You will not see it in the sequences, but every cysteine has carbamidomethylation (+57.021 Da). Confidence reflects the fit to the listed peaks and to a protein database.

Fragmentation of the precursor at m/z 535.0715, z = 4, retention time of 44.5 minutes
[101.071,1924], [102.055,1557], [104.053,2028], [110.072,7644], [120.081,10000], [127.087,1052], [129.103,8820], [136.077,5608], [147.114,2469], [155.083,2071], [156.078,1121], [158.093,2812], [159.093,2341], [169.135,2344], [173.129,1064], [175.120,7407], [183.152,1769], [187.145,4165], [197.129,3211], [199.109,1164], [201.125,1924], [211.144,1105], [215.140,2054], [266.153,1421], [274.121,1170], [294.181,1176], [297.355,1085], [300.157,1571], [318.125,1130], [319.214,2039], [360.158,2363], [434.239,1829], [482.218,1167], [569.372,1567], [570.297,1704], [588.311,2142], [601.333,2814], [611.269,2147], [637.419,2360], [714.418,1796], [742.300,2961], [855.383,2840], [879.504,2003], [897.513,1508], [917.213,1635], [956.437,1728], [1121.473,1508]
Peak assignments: 175.120 y1, 434.239 y4, 266.153 y5 2+, 588.311 y6, 897.513 y9, 601.333 b5, 714.418 b6, 158.093 y1-NH3, 570.297 y6-H2O, 879.504 y9-H2O, 300.157 internal-IAD, 360.158 internal-PFD, 120.081 F immonium
Possible sequences: {"KPFDIIADLVKPVIGPTSAR": "90%"}
Calculated mass: 2136.2307 Da
Bonds covered: 7 of 19
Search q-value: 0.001
Precursor neutral mass: 2136.257 Da

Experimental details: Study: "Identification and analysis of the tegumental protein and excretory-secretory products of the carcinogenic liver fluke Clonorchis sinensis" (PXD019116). Species listed for the study: Rattus norvegicus and Clonorchis sinensis. Sample conditions: time: adult stage. Proteins were digested with trypsin. MS used: LTQ Orbitrap Elite.